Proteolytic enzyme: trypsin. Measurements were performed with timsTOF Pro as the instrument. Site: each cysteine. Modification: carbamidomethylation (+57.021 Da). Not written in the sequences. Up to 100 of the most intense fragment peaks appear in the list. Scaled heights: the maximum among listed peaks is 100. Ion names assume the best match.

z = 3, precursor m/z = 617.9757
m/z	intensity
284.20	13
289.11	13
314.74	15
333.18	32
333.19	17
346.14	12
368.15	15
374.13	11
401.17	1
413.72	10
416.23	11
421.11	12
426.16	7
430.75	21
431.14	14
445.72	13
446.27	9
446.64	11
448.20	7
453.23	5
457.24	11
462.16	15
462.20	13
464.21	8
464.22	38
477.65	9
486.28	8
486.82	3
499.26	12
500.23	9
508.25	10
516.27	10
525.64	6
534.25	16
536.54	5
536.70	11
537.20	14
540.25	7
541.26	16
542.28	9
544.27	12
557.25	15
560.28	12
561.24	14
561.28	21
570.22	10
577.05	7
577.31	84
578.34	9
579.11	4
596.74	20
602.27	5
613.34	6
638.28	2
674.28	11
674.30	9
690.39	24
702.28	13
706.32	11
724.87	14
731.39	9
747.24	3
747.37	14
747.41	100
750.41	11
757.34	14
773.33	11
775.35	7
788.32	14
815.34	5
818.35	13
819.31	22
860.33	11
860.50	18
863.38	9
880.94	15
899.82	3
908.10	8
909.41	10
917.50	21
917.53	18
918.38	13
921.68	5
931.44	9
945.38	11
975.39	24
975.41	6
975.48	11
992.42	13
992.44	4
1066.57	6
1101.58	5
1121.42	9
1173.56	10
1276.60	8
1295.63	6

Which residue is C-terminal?
Arginine [R].

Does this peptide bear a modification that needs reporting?
None to report.

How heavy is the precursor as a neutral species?
1850.905 Da, i.e. (m/z − 1.00728) × 3.

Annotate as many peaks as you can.
- int(LGL), 284.20
- b3, 289.11
- y3, 333.18
- int(GVED), 401.17
- y8 2+, 430.75
- y4, 464.22
- b6, 544.27
- y5-NH3, 560.28
- y5, 577.31
- y6, 690.39
- y7, 747.41
- b8, 788.32
- y8, 860.50
- y9, 917.53
- b9-NH3, 918.38
- b10-NH3, 975.41
- b10, 992.44

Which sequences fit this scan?
SSNVGVEDFGLGLLMASR (prob. 99%)

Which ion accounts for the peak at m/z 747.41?
For m/z 747.41, the assignment is y7: the last 7 residues (GLLMASR), charge 1+.

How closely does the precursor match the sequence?
Error in ppm: -7.8 (calculated m/z 617.9805).

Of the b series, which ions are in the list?
b3, b6, b8 and b10.